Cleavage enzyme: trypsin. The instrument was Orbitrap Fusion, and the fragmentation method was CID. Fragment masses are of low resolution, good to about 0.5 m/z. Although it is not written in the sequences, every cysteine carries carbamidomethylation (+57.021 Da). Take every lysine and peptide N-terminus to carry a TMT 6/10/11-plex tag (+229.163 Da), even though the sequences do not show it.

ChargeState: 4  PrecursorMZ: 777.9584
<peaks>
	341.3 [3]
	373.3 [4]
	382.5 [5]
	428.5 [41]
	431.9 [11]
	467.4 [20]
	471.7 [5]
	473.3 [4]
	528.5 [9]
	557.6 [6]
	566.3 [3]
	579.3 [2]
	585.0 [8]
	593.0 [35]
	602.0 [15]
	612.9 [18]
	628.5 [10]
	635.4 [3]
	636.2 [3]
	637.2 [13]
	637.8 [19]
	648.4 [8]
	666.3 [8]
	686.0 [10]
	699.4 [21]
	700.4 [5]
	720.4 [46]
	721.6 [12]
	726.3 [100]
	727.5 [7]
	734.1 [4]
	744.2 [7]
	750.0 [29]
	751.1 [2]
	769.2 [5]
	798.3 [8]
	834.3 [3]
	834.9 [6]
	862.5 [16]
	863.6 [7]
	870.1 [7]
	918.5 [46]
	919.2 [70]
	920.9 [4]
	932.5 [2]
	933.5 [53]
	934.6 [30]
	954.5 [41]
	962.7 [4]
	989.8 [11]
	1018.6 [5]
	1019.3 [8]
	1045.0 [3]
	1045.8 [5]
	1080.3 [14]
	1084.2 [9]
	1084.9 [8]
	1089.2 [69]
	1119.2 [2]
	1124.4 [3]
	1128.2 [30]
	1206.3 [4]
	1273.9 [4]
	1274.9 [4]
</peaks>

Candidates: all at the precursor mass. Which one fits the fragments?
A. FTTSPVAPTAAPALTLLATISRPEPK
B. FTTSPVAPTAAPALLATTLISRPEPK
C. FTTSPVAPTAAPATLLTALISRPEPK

Best fit: B
Totals of matched b and y ions: 22 for A, 25 for B and 23 for C.

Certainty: 0.99
Interpreted peaks: 428.5: y5^2; 431.9: b6^2; 467.4: b7^2; 473.3: y2; 528.5: y7^2; 579.3: b3; 585.0: y8^2; 612.9: y15^3; 635.4: y9^2; 648.4: b4-H2O; 666.3: b4; 686.0: y10^2 or b12^2; 699.4: y4; 700.4: y4+i; 726.3: y19^3; 750.0: y20^3; 862.5: b6; 863.6: b6+i; 918.5: y15^2; 933.5: b7; 934.6: b7+i; 954.5: y16^2; 989.8: y17^2; 1018.6: b19-H2O^2; 1084.2: b20^2; 1124.4: y20^2